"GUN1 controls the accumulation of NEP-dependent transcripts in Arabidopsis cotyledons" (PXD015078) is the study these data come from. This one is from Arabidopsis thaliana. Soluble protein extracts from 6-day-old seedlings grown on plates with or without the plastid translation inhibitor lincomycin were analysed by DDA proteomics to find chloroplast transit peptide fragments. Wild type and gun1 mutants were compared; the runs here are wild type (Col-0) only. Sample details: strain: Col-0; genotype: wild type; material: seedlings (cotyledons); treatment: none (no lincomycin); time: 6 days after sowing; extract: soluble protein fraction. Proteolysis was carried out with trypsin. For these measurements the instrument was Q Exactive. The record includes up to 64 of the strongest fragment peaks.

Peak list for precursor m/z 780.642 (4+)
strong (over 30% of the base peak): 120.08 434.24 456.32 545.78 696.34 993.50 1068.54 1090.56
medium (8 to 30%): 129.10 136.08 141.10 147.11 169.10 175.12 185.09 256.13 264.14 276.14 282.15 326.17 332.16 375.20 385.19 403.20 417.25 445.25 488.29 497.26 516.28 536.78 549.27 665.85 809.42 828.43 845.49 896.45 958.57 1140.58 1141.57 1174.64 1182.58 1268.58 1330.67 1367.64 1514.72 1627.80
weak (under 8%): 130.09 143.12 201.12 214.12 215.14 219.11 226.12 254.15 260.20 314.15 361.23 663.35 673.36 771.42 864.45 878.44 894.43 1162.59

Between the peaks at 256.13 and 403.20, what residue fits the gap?
The difference is 147.07, which corresponds to phenylalanine (F), residue mass 147.07.

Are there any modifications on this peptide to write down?
None to report.

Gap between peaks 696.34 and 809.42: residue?
The step is 113.08; leucine or isoleucine (L/I) has residue mass 113.08 and matches it.

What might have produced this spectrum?
APSFIFVEDRPAPLDATSDPPSLFDGTTR, 0.99

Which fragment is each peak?
120.08  Imm-F
141.10  a2
169.10  b2
175.12  y1
185.09  internal PS
201.12  internal SL
256.13  b3
264.14  internal PPS-H2O
282.15  internal PPS
314.15  internal PSF-H2O
326.17  internal PLD
332.16  internal PSF
375.20  a4
385.19  b4-H2O
403.20  b4
434.24  y4
445.25  internal PSFI
488.29  a5
497.26  y9^2
516.28  b5
536.78  y10-H2O^2
545.78  y10^2
549.27  y5
663.35  b6
665.85  b12^2
696.34  y6
809.42  y7
828.43  b15^2
878.44  y8-H2O
896.45  y8
993.50  y9
1090.56  y10
1162.59  b10

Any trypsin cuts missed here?
None present.

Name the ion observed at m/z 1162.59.
The annotation at m/z 1162.59 is b10, which stands for the first 10 residues (APSFIFVEDR), charge 1+.

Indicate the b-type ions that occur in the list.
b2, b3, b4, b5, b6, b10, b12 and b15.

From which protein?
Glutathione S-transferase L3 (GSTL3, Q9LZ06), residues 2 to 30; number of other genes with the same peptide: 1.